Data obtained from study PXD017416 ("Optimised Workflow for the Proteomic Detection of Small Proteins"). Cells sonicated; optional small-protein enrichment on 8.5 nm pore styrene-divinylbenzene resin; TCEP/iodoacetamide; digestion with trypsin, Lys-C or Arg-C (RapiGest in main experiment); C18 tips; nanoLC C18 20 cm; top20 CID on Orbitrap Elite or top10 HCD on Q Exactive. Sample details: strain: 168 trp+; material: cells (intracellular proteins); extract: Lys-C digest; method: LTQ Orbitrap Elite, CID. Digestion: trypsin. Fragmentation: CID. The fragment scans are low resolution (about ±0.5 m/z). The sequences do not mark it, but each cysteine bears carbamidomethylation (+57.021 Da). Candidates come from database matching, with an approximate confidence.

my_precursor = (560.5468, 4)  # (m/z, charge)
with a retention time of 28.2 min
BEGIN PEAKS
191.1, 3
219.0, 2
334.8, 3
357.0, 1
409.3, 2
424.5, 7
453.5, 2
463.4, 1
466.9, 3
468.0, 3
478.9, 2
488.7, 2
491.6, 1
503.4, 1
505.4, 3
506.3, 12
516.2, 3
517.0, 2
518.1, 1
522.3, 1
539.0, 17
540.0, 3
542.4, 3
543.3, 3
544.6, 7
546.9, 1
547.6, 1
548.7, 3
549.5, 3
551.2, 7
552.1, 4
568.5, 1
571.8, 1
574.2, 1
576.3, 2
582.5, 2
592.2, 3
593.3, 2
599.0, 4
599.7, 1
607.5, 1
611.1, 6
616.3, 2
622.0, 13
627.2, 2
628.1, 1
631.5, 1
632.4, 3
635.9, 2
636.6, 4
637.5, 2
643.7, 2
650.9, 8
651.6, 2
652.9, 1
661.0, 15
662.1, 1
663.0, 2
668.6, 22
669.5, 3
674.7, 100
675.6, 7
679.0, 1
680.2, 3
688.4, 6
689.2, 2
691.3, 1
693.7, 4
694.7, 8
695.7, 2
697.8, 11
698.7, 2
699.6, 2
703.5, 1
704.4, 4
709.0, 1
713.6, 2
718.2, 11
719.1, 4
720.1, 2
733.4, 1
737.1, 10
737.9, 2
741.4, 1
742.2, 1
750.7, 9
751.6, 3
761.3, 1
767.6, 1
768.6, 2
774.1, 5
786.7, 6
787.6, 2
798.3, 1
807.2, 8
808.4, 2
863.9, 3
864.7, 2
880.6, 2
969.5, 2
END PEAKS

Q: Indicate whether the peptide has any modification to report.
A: Negative.

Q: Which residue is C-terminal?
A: K = lysine.

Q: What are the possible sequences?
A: SMASHILNDGHPVLVYTRTK
Confidence: secure, 99%

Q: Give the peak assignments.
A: 880.6 [y7] | 539.0 [y9²⁺] | 750.7 [y13²⁺] | 650.9 [y17³⁺] | 674.7 [y18³⁺] | 718.2 [y19³⁺] | 219.0 [b2] | 737.1 [b14²⁺] | 191.1 [a2] | 622.0 [b12-H2O²⁺ or y16³⁺] | 668.6 [y5 or y18-H2O³⁺]

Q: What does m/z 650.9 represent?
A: The identity of the m/z 650.9 peak is y17³⁺: the last 17 residues (SHILNDGHPVLVYTRTK), charge 3+.

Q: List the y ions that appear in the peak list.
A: y7, y9, y13, y17, y18 and y19.